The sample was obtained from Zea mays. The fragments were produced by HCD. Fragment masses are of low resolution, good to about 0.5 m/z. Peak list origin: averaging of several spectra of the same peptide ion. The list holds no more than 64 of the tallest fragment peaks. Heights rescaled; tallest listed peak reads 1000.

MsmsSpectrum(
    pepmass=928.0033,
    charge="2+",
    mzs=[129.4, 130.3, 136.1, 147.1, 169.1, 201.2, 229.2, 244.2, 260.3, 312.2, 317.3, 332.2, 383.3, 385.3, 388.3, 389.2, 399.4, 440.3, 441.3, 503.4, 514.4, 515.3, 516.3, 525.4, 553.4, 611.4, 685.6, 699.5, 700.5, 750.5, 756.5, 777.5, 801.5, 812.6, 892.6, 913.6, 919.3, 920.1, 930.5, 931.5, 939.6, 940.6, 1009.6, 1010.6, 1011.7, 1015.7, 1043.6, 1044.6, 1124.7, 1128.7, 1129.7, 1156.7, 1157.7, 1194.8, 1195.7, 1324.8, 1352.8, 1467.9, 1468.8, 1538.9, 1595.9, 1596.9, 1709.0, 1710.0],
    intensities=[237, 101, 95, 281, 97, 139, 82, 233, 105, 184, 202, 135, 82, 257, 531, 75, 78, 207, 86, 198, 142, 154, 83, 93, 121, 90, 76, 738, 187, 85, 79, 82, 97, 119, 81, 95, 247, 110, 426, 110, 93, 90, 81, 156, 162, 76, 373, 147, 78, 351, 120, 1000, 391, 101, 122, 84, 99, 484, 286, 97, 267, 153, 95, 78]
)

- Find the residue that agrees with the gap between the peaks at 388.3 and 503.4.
  The separation is 115.1, consistent with aspartate (D) at residue mass 115.0.

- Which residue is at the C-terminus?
  K (lysine).

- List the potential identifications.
  RLDEMGVEIIPVDAGIK [0.99]

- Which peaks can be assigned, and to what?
  1156.7 (b10+) | 699.5 (y7+) | 388.3 (y4+) | 1467.9 (b13+) | 930.5 (b8+) | 1157.7 (b10+ isotope) | 1043.6 (b9+) | 1128.7 (a10+) | 1468.8 (b13+ isotope) | 147.1 (y1+) | 1595.9 (b15+) | 385.3 (b3+) | 919.3 (parent-H2O++) | 317.3 (y3+) | 503.4 (y5+) | 700.5 (y7+ isotope) | 1596.9 (b15+ isotope) | 1044.6 (b9+ isotope) | 514.4 (b4+) | 812.6 (y8+) | 931.5 (b8+ isotope) | 260.3 (y2+) | 1352.8 (b12+) | 801.5 (b7+) | 1538.9 (b14+) | 1709.0 (b16+) | 913.6 (b8-NH3+) | 1324.8 (y13-NH3+ or a12+) | 1710.0 (b16+ isotope) | 1015.7 (a9+) | 685.6 (b6-NH3+) | 389.2 (y4+ isotope)

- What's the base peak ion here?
  The peak at m/z 1156.7 is b10+: the first 10 residues (RLDEMGVEII), charge 1+.

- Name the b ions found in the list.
  b3, b4, b7, b8, b9, b10, b12, b13, b14, b15 and b16.

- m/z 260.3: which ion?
  The peak at m/z 260.3 is y2+: the last 2 residues (IK), charge 1+.

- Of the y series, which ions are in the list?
  y1, y2, y3, y4, y5, y7 and y8.